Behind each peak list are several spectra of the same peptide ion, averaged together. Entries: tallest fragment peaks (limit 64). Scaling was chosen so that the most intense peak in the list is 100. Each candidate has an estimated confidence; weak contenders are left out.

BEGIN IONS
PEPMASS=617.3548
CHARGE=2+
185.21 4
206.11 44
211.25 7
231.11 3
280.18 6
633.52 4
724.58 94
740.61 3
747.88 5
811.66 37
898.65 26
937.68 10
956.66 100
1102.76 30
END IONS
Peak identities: y6 = 724.58; y7 = 811.66; y8 = 898.65; y9-H2O = 937.68; y10 = 1102.76
Likeliest peptide: MFGSSPIIILR (high, 90%)
Chemical formula: C57H96N14O14S; Calculated monoisotopic mass: 1232.6951 Da; Matched intensity: 53%; Residues the ladder does not order: F2-G3, P6-R11

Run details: The sample comes from Zea mays. The technique used to fragment the peptides was HCD. The fragment scans are low resolution (about ±0.5 m/z).